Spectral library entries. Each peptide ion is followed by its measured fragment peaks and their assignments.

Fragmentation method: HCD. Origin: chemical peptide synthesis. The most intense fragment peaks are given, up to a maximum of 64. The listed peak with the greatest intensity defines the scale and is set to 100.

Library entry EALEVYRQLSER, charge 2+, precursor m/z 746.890
102.055 9 a1
112.087 11 Imm-R-NH3
116.070 6
129.102 8
136.075 6 Imm-Y
155.081 8
157.133 7 int AL-CO
158.092 11 y1-NH3
173.092 25 a2
175.119 100 y1
183.076 14 b2-H2O
185.128 7 int AL
201.087 59 b2
201.123 5 int LS
215.138 7 int LE-CO
217.082 7 int SE
243.133 32 int LE
268.165 8
269.123 5
296.160 20 b3-H2O
303.144 6
304.161 7 y2
314.171 26 b3
374.166 7 y3-NH3
391.192 15 y3
415.215 5 a4
425.203 12 b4-H2O
431.203 5
443.212 21 b4
476.253 6 y7 2+
504.276 14 y4
525.787 34 y8 2+
542.281 5 b5
590.308 5 y9 2+
614.323 6 y5-H2O
615.306 7 y5-NH3
632.335 25 y5
646.852 5 y10 2+
682.368 34 y11 2+
728.402 6
729.383 8
737.885 70 parent-H2O 2+
771.408 21 y6-NH3
861.443 10 b7
876.454 7
891.466 10
909.476 5
934.473 56 y7-NH3
961.504 6 a8
989.505 6 b8
990.534 11
1033.540 37 y8-NH3
1074.593 7
1102.575 7
1119.582 11
1144.583 8
1145.572 6
1162.589 33 y9-NH3
1189.618 8 b10
1275.664 9 y10-NH3
1290.671 25 a11
1300.657 5 b11-H2O
1318.662 22 b11
1336.662 12
How sure: almost certain, 99%

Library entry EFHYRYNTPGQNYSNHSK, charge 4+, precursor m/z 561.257
129.102 2 y1-H2O
136.076 11 Imm-Y
234.145 2 y2
249.123 3 a2
368.174 3 y6 2+
397.179 1
414.175 1 b3
425.197 3 y7 2+
485.246 2 y4
492.230 5 y16 4+
492.480 4 y16 4+ isotope
497.224 2
525.248 1
528.997 2 y17 4+
529.247 3 y17 4+ isotope
534.244 1
537.242 1
538.747 1
540.252 2
542.245 1
542.909 3
543.248 3
543.738 1
545.756 1
546.249 1
547.247 4 b8-H2O 2+
547.998 2
548.244 5
548.496 3
548.919 1
550.503 1
552.251 7
552.500 19
552.749 25
554.265 1 y5-H2O
554.927 6
555.257 8 y5-NH3
556.508 2
556.755 73 parent-H2O 4+
557.005 100 parent-NH3 4+
566.262 4 y10 2+
572.279 18 y5
610.284 5 y15 3+
618.319 1
624.283 4 b10-H2O 2+
632.799 2
633.291 6 b10 2+
641.803 4
650.300 1
655.969 7 y16 3+
681.977 2
687.974 2
688.311 6 b11-H2O 2+
697.317 7 b11 2+
699.313 1
699.636 1
705.315 1
720.362 1
735.342 5 y6
745.334 6 b12-H2O 2+
754.340 8 b12 2+
754.841 8 b12 2+ isotope
813.864 1
849.385 3 y7
How sure: almost certain, 99%

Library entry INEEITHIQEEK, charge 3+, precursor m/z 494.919
102.054 19 Imm-E
110.072 31 Imm-H
129.103 35 y1-H2O
130.086 23 y1-NH3
141.101 10
147.113 37 y1
183.113 31
186.087 12
199.071 9
200.138 10 a2
211.107 18 b2-NH3
215.138 15 int IT
216.098 32 int NE-CO
226.081 16 int NE-H2O
228.134 28 b2
231.096 14 int EE-CO
239.113 14 int TH
240.133 14
241.081 16 int EE-H2O
244.093 62 int NE
258.145 42 y2-H2O
259.093 33 int EE
276.155 40 y2
311.171 11
352.197 17 int ITH
356.109 17
373.137 50 int NEE
387.187 17 y3-H2O
392.203 27 y6 2+
405.198 15 y3
442.728 46 y7 2+
480.256 9 int THIQ
486.219 10 b4
499.270 19 y8 2+
515.245 12 y4-H2O
516.230 17 y4-NH3
533.256 43 y4
554.784 19 y9-H2O 2+
563.791 18 y9 2+
592.272 11
609.297 16
610.287 10
619.305 31 y10-H2O 2+
628.313 23 y10 2+
633.311 22
646.341 57 y5
647.332 17
667.812 19
668.305 21
676.819 53 y11-NH3 2+
685.333 40 y11 2+
705.354 11
707.304 11
722.379 13
731.380 9
732.387 9
738.337 12
783.397 58 y6
802.419 10
851.416 19
884.447 100 y7
980.465 11
997.535 43 y8
1126.570 29 y9
How sure: almost certain, 99%

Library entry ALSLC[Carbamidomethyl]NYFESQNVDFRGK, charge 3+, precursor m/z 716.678
120.081 2 Imm-F
133.043 2 Imm-C(cam)
157.134 59 a2
173.129 11 int LS-CO
185.129 31 b2
201.123 6 int LS
204.134 1 y2
254.150 9 b3-H2O
272.161 16 b3
275.081 2 int C[Carbamidomethyl]N
339.239 4
357.250 2 a4
360.237 1 y3
361.154 2 int SLC[Carbamidomethyl]
367.234 8 b4-H2O
385.246 2 b4
418.226 1 y7 2+
438.146 1 int C[Carbamidomethyl]NY
507.304 6 y4
525.771 5 y9 2+
582.923 1
588.599 7
590.291 3 y10 2+
622.332 6 y5
626.293 5 y15 3+
626.627 7 y15 3+ isotope
638.260 2
649.302 5
649.635 7
655.305 14 y16 3+
663.826 12 y11 2+
682.311 1
684.399 1
686.993 1
692.998 6 y17 3+
696.330 2
696.662 3
705.002 2
707.357 1
707.868 2
710.675 21 parent-H2O 3+
711.664 2
721.397 2 y6
745.359 9 y12 2+
793.868 2 y13-NH3 2+
802.380 20 y13 2+
835.442 4 y7
873.387 1 y14-H2O 2+
873.885 5 y14-NH3 2+
882.395 63 y14 2+
938.938 24 y15 2+
973.450 4 y16-H2O 2+
973.945 7 y16-NH3 2+
982.454 100 y16 2+
983.941 5
1039.005 1 y17 2+
1050.535 4 y9
1179.583 2 y10
1326.640 2 y11
How sure: almost certain, 99%